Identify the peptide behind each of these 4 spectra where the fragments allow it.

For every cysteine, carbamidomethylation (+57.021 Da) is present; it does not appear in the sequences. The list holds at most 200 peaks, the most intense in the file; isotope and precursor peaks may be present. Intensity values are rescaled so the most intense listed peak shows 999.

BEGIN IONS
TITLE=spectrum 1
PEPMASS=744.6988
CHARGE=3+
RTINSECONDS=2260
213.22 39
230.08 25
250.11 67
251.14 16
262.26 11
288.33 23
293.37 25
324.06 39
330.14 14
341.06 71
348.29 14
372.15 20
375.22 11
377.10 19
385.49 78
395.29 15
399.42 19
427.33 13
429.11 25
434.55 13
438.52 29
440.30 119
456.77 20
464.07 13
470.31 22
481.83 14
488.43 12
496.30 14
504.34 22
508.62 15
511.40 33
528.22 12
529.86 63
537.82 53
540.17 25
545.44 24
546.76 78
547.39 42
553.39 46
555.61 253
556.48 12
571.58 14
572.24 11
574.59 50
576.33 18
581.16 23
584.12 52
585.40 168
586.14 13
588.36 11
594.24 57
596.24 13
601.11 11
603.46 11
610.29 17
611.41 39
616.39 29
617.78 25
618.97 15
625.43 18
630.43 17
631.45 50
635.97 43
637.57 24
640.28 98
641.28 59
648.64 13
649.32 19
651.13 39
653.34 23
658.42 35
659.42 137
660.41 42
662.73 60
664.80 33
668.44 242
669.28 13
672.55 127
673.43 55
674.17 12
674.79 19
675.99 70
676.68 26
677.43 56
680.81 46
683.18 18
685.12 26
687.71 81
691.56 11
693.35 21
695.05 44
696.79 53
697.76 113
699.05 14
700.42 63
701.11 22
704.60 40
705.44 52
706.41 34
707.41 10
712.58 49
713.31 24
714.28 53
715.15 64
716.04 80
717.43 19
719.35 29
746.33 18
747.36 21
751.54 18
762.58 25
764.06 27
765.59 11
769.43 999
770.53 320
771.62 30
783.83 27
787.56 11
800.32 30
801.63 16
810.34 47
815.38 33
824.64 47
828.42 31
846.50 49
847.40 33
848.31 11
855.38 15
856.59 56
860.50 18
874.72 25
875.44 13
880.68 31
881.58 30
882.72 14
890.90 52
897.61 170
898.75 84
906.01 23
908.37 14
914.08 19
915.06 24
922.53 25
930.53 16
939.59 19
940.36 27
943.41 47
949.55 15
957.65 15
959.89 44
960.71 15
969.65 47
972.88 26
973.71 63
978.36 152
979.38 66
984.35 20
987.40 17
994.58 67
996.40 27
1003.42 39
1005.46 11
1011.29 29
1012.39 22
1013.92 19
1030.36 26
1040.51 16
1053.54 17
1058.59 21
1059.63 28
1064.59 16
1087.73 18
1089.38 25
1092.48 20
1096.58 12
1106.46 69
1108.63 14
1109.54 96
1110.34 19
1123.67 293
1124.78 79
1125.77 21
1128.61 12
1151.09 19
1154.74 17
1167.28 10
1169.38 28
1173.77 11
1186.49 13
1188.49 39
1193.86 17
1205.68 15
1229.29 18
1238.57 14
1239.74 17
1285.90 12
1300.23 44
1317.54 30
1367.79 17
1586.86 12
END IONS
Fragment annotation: 288.33 y2 | 585.40 y5 | 672.55 y6 | 769.43 y7 | 897.61 y8 | 1109.54 y10 | 555.61 y10++ | 856.59 y15++ | 978.36 y17++ | 1059.63 y18++ | 994.58 b8 | 1123.67 b9 | 668.44 b11++ | 631.45 b5-H2O | 659.42 b11-H2O++ | 673.43 y6 iso1 | 770.53 y7 iso1 | 898.75 y8 iso1 | 1124.78 b9 iso1
Peptide: NYKDKDTEEPDQPSPSLLR (99%)
Mass error: +1.8 ppm
From protein: 2 cell stage variable group member 1B (Tcstv1b, J3KMS6)
Order not shown by the fragments: K3-D4, K5-E8, P10-D11, P15-L17, L18-R19

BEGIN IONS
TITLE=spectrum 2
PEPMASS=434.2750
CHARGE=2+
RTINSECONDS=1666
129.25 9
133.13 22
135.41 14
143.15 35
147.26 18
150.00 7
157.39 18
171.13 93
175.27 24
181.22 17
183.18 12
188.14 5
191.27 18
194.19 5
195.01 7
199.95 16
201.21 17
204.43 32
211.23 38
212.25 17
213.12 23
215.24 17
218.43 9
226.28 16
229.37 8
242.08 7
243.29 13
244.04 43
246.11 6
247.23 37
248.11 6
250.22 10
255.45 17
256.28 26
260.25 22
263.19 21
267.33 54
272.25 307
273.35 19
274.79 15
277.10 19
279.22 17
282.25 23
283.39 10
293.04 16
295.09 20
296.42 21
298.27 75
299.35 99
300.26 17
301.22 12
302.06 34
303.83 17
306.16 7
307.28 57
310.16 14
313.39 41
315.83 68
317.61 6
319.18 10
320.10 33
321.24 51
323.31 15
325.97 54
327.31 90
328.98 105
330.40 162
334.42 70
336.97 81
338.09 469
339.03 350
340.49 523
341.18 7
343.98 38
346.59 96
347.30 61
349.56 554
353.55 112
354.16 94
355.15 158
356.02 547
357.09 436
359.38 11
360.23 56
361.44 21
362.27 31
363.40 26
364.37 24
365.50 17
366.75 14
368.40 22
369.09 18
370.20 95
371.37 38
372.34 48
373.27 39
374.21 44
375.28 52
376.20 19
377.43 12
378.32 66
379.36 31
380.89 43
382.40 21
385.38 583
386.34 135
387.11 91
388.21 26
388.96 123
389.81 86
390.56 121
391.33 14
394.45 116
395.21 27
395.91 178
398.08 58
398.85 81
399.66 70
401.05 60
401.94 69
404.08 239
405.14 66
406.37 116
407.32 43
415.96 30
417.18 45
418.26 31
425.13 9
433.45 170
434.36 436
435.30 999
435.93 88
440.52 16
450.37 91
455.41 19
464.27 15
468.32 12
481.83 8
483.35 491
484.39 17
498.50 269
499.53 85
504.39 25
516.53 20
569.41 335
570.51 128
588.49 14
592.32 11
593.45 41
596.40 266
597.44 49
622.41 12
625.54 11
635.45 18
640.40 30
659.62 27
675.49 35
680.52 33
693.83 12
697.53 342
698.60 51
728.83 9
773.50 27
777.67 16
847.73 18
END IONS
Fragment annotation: 175.27 y1 | 272.25 y2 | 385.38 y3 | 498.50 y4 | 569.41 y5 | 697.53 y6 | 349.56 y6++ | 171.13 b2 | 299.35 b3 | 370.20 b4 | 483.35 b5 | 596.40 b6 | 680.52 y6-NH3 | 282.25 b3-NH3 | 675.49 b7-H2O | 143.15 a2 | 386.34 y3 iso1 | 484.39 b5 iso1 | 499.53 y4 iso1 | 570.51 y5 iso1 | 597.44 b6 iso1 | 698.60 y6 iso1
Peptide: VAQALLPR (99%)
Mass error: +1.9 ppm
Order not shown by the fragments: V1-A2

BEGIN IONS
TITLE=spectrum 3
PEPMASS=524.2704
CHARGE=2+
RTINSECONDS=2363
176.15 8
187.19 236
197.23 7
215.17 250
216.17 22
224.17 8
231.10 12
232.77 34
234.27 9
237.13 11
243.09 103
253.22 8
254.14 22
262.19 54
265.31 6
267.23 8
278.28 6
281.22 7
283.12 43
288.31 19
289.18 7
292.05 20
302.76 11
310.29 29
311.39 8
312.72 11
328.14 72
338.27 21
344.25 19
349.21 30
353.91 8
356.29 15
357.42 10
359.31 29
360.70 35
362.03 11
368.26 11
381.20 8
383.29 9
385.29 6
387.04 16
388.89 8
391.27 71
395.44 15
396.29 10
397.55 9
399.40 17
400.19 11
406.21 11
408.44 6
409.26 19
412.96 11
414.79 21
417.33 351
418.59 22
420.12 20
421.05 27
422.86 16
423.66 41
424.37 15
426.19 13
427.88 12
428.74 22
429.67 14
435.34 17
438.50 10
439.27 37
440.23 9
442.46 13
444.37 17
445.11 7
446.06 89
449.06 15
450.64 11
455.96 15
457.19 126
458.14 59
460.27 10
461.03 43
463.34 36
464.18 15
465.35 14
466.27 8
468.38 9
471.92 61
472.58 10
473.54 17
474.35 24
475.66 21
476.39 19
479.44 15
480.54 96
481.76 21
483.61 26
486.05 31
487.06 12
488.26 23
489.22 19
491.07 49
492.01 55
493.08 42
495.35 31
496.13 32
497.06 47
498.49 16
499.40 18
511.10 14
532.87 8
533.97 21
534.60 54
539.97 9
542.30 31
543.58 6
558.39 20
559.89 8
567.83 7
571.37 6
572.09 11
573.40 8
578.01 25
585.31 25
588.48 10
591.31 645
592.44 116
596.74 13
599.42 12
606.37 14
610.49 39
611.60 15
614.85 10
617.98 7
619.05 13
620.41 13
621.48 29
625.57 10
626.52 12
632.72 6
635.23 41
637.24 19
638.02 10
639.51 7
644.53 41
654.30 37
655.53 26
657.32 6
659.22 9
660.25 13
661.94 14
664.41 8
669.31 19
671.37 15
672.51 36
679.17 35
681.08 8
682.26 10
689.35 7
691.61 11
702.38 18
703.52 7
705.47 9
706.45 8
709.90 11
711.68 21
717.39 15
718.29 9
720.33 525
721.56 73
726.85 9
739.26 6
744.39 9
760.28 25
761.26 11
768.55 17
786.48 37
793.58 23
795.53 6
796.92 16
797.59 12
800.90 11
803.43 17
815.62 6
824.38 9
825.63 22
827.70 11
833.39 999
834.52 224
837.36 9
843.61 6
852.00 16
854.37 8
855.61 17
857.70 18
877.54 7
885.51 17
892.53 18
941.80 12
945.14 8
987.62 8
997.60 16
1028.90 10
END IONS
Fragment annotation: 262.19 y2 | 391.27 y3 | 591.31 y5 | 720.33 y6 | 360.70 y6++ | 328.14 b3 | 457.19 b4 | 786.48 b7 | 439.27 b4-H2O | 440.23 b4-H2O iso1 | 592.44 y5 iso1
Peptide: EVVEVTESR (98%)
Mass error: +1.8 ppm
From protein: Ubiquitin carboxyl-terminal hydrolase BAP1 (Bap1, Q99PU7)
Order not shown by the fragments: E1-V3, V5-T6, S8-R9

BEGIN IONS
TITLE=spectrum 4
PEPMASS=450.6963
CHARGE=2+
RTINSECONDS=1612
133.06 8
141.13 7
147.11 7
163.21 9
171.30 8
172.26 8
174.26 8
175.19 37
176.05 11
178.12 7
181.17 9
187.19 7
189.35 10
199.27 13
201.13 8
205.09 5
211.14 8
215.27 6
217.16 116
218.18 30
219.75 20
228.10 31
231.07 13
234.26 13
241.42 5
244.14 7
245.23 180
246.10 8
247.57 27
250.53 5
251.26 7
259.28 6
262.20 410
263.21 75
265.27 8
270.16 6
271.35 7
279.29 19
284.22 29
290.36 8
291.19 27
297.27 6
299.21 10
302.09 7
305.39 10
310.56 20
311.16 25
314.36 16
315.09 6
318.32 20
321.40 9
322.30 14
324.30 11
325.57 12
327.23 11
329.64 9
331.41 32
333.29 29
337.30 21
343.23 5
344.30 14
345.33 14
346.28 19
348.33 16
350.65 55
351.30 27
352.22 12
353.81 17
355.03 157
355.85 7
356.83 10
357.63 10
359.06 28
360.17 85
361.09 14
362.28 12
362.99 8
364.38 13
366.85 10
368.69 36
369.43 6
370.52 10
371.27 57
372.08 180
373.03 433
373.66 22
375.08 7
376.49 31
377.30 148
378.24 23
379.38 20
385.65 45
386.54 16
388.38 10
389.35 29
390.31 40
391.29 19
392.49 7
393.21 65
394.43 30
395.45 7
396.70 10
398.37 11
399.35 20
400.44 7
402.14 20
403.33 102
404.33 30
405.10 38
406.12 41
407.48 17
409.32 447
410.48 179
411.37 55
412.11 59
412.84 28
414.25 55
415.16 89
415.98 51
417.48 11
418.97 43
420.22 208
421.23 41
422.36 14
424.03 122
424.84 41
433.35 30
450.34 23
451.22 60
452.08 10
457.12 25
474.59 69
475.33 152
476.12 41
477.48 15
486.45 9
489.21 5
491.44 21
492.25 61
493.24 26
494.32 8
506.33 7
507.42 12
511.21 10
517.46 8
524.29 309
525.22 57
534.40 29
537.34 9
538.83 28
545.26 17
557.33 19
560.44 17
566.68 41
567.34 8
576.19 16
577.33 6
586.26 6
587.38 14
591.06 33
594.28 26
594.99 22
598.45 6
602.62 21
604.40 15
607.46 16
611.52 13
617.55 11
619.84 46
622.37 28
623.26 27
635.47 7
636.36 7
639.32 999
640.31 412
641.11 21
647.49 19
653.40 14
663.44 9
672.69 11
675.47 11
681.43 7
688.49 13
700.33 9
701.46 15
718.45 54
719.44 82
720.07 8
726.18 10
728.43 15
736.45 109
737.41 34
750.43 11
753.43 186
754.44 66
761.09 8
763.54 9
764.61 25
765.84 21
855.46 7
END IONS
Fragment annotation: 175.19 y1 | 409.32 y3 | 524.29 y4 | 639.32 y5 | 753.43 y6 | 377.30 b3 | 492.25 b4 | 736.45 y6-NH3 | 360.17 b3-NH3 | 245.23 y2-NH3 or b2-NH3 | 262.20 y2 or b2 | 361.09 b3-NH3 iso1 | 378.24 b3 iso1 | 493.24 b4 iso1 | 525.22 y4 iso1 | 640.31 y5 iso1 | 737.41 y6-NH3 iso1 | 754.44 y6 iso1
Peptide: FNDDFSR (75%)

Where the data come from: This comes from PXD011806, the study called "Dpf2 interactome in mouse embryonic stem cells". Organism of origin: Mus musculus. Formaldehyde cross-linking, high-salt lysis, FLAG affinity purification, 3xFLAG peptide elution, SDS-PAGE with whole lanes cut into 7-24 bands, in-gel trypsin digestion. The protease here was trypsin. The fragmentation method was CID, and the measurements were made on LTQ Orbitrap Velos. Fragment m/z values are accurate only to about 0.5.